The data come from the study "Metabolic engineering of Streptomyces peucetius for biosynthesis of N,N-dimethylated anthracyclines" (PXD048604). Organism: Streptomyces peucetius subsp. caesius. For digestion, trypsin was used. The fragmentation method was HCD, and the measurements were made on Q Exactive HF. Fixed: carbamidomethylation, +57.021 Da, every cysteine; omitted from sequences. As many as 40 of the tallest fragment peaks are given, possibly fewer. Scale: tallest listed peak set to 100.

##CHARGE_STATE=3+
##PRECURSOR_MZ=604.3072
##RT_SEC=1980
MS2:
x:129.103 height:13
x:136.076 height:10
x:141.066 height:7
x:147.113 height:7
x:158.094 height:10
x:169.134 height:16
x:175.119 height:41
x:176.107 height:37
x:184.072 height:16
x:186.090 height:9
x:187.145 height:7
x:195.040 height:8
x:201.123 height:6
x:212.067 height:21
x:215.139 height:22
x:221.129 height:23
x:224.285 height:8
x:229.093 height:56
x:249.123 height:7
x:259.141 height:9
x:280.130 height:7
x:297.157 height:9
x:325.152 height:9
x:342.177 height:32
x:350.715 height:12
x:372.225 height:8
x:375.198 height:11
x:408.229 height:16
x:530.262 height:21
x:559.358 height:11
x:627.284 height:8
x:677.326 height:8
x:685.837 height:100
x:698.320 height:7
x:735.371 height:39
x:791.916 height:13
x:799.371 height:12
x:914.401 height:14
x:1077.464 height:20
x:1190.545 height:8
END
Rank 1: NNIVPVDEDDRNAIAR
Reliability: fairly confident, 90%
Other possibilities: n/a
PTMs: none; Elemental formula: C74H123N25O28; Explained intensity: 56%; Bond coverage: 7 of 15; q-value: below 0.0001; Precursor neutral mass: 1809.900 Da; Stretches of unproven order: P5-D7, E8-D9, R11-A15
Peak annotations:
158.094: y1-17
175.119: y1
186.090: internal-NA
212.067: b2-17
229.093: b2
325.152: b3-17
342.177: b3
350.715: y6^2+
408.229: y7^2+
530.262: y9^2+
677.326: y12-17^2+
685.837: y12^2+
735.371: y13^2+
791.916: y14^2+
Likely interfering peptide: FTGEGGALYDTAHDAER, charge 3, m/z 603.94; its peaks: b2 249.123, y3 375.198, y5 627.284, y6 698.320, y7 799.371, y8 914.401, y9 1077.464, y10 1190.545